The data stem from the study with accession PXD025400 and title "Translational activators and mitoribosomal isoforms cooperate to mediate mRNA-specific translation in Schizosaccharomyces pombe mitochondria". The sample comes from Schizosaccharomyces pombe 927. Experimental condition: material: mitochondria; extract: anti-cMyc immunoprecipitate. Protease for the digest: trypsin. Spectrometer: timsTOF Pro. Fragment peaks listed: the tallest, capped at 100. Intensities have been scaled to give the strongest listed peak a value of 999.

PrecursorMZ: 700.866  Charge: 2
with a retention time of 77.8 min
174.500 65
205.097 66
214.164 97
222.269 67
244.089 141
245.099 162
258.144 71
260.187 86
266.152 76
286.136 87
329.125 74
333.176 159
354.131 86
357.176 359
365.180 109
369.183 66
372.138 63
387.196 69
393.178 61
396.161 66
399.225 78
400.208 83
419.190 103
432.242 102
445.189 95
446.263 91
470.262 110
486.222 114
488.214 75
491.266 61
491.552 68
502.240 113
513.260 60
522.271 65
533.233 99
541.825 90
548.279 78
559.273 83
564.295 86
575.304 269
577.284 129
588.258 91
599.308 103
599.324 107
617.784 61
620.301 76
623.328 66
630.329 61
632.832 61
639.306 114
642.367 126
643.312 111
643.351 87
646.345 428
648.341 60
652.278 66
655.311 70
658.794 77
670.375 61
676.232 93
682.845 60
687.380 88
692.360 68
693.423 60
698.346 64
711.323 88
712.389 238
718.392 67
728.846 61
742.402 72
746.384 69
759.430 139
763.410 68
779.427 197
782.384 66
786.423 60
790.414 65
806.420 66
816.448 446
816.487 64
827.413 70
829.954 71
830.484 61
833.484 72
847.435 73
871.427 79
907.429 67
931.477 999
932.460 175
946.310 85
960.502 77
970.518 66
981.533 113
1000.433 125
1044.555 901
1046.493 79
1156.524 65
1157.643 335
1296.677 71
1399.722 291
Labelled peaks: 244.09 -> b2, 258.14 -> y2-H2O, 333.18 -> y3, 357.18 -> b3, 399.23 -> internal IIDG, 400.21 -> y8-NH3++, 446.26 -> y4, 470.26 -> b4, 575.30 -> y5, 646.35 -> y6, 692.36 -> p-NH3++, 742.40 -> y7-NH3, 759.43 -> y7, 816.45 -> y8, 931.48 -> y9, 1044.56 -> y10, 1157.64 -> y11
Shortlist:
1) NEIIDGLAEIGEK (very strong, 99%)
Modified residues: none | Chemical formula: C60H101N15O23 | Theoretical neutral mass: 1399.7195 Da | From protein: Probable glutamine--fructose-6-phosphate aminotransferase [isomerizing] (SPBC12C2.11, Q09740) | Location: 520-532 | Protein's organism: Schizosaccharomyces pombe | Measured neutral mass: 1399.717 Da